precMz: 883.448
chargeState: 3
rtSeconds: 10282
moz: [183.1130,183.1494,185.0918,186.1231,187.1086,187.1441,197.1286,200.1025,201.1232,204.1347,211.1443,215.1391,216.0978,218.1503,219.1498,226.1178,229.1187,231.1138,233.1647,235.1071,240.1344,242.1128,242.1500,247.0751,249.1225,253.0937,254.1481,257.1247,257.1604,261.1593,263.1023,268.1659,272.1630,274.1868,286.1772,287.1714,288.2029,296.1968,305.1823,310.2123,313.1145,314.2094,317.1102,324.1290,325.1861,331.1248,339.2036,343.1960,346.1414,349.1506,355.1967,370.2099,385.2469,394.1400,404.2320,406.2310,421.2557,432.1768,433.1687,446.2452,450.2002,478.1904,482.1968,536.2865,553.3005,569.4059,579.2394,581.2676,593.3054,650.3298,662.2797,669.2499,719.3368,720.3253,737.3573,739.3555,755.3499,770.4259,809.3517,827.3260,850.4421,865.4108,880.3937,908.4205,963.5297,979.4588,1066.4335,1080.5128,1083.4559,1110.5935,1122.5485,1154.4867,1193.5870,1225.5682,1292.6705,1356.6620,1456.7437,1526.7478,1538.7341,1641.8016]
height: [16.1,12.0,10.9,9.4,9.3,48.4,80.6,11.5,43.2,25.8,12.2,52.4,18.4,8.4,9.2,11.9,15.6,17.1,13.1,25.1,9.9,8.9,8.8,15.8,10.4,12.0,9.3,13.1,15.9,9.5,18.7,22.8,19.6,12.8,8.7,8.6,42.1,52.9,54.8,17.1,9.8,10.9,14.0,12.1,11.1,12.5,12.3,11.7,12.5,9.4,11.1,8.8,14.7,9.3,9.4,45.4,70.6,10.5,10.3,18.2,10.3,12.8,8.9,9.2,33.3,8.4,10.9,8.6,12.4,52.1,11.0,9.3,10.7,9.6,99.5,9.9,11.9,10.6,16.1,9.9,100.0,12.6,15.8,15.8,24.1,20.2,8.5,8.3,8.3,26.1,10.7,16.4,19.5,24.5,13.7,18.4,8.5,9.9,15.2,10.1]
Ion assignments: y2+ +VR at 274.1868; y3+ +F at 421.2557; y4+ +D at 536.2865; y5+ +G at 593.3054; y6+ +G at 650.3298; y7+ +S at 737.3573; y8+ +L at 850.4421; y9+ +I at 963.5297; y10+ +F at 1110.5935; y12+ +MD at 1356.6620; y14+ +AV at 1526.7478; y15+ +D at 1641.8016; b2+ +IT at 215.1391; b3+ +V at 314.2094; b4+ +A at 385.2469; b11+ at 1122.5485; b12+ +A at 1193.5870; b13+ +V at 1292.6705; b15+ +MD at 1538.7341; y2-NH3+ at 257.1604; y3-NH3+ at 404.2320; y7-H2O+ at 719.3368; y7-NH3+ at 720.3253; b2-H2O+ at 197.1286; b3-H2O+ at 296.1968; a2+ at 187.1441; internal-TV-H2O at 183.1130; internal-AQ at 200.1025; internal-TV at 201.1232; internal-QS at 216.0978; internal-FI-CO at 233.1647; internal-DF-CO at 235.1071; internal-VAA at 242.1500; internal-MD at 247.0751; internal-HD at 253.0937; internal-TVA-H2O at 254.1481; internal-QQ at 257.1247; internal-FI at 261.1593; internal-DF at 263.1023; internal-TVA at 272.1630; internal-SGGD at 317.1102; internal-AHD at 324.1290; internal-TVAA at 343.1960; internal-VMD at 346.1414; internal-VAAQ at 370.2099; internal-MDF at 394.1400
Putative IDs: {"ITVAAQQSAHDAVMDFILSGGDFVR": 0.99}
Mods: none; Bond coverage: 16 of 24; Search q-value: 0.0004

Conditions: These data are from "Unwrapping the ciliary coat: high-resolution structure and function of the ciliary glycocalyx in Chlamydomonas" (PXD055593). Species: Chlamydomonas reinhardtii. The study characterises the ciliary glycocalyx of Chlamydomonas reinhardtii, whose main component is the mucin-like glycoprotein FMG1B, using cryo-EM, cryo-ET and proteomics, and compares wild type with fmg1b and fmg1a-fmg1b mutants. The runs deposited here are in-source CID LC-MS/MS analyses of isolated cilia from the wild-type strain, used to identify N-glycosites of FMG1B. Recorded for this sample: strain: M32; genotype: wild type; material: isolated cilia. The proteins underwent trypsin digestion. Precursors were fragmented using HCD; instrument: Q Exactive HF.